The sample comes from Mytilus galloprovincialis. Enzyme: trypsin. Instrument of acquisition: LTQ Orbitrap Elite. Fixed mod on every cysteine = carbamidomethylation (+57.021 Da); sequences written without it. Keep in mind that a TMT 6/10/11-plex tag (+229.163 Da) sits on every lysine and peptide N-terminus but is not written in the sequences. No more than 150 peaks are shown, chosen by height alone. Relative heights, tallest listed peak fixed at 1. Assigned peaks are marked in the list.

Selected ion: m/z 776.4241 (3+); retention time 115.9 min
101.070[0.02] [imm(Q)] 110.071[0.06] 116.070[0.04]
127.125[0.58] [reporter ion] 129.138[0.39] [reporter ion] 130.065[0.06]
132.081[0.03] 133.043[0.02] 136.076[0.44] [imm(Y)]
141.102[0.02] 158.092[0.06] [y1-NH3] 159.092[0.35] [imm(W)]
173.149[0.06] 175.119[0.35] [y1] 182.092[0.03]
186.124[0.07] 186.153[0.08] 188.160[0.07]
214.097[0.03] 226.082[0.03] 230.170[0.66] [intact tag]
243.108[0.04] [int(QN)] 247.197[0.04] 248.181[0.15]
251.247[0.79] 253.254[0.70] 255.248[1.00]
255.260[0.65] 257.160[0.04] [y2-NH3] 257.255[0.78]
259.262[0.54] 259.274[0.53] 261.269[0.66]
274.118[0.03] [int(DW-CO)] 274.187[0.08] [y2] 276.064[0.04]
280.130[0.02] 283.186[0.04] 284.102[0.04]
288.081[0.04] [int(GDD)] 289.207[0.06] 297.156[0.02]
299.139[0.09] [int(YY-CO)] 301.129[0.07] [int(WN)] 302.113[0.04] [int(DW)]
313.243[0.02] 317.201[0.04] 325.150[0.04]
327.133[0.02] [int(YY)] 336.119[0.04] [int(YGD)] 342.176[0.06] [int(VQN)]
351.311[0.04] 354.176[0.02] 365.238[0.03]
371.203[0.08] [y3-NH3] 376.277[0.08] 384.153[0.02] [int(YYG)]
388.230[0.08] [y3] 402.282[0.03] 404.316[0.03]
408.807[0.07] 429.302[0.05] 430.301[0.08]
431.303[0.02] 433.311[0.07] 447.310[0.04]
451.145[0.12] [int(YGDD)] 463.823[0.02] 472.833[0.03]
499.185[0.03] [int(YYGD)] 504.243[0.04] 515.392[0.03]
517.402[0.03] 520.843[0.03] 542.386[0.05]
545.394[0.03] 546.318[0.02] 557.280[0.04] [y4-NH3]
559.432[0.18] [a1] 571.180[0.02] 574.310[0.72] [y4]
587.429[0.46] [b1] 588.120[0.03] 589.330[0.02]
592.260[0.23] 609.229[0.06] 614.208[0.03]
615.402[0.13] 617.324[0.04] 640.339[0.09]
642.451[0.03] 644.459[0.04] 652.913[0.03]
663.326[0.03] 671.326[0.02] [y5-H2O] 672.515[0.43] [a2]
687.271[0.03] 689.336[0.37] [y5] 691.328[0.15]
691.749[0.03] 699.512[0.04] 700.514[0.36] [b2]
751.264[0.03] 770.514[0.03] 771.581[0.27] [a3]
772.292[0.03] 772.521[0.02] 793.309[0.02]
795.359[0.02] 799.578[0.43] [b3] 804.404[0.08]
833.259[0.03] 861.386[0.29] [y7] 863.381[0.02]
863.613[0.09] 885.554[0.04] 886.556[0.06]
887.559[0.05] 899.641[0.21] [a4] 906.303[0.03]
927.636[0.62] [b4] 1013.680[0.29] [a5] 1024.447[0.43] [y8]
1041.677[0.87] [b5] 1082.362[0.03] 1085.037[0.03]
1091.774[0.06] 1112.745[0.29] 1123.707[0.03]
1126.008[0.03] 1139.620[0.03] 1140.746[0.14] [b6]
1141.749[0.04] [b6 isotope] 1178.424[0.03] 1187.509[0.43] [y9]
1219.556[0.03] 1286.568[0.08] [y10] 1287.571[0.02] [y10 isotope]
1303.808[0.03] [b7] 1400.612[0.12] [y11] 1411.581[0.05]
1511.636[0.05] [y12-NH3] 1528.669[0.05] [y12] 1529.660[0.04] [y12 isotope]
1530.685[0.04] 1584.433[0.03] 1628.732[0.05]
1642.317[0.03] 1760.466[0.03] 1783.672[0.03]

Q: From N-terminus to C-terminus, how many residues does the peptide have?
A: The peptide has 15 residues.

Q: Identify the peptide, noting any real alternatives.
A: KIVQNVYYGDDWNVR [almost certain]